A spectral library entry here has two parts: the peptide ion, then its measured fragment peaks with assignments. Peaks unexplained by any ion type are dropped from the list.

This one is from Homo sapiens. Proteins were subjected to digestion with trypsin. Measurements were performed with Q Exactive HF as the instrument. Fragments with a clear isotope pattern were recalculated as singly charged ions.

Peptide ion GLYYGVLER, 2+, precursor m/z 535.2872
1) (573.33; 100) (y_5)
2) (736.40; 84) (y_6)
3) (175.12; 46) (y_1)
4) (899.46; 44) (y_7)
5) (171.11; 14) (b_2)
6) (417.25; 9) (y_3)
7) (158.09; 7) (y_1-17)
8) (334.17; 7) (b_3)
9) (516.31; 7) (y_4)
10) (287.14; 6) (y_2-17)
11) (400.22; 5) (y_3-17)
12) (320.16; 5) (internal YGV)
13) (304.16; 4) (y_2)
14) (719.37; 4) (y_6-17)
15) (556.31; 4) (y_5-17)
16) (384.16; 4) (internal YYG)
17) (526.28; 3) (precursor-18(2+))
Assignment confidence: firm

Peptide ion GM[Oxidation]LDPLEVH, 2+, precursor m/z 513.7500
1) (156.08; 100) (y_1)
2) (594.32; 96) (y_5)
3) (205.06; 94) (b_2)
4) (340.19; 78) (internal PLE)
5) (255.14; 61) (y_2)
6) (439.25; 46) (internal LDPL)
7) (384.19; 23) (y_3)
8) (369.18; 22) (b_4-64)
9) (326.17; 21) (internal LDP)
10) (240.13; 18) (y_4-18(2+))
11) (254.15; 16) (b_3-64)
12) (297.66; 16) (y_5(2+))
13) (318.15; 12) (b_3)
14) (366.18; 11) (y_3-18)
15) (497.28; 10) (y_4)
16) (709.34; 8) (y_6)
17) (237.13; 8) (y_2-18)
Assignment confidence: firm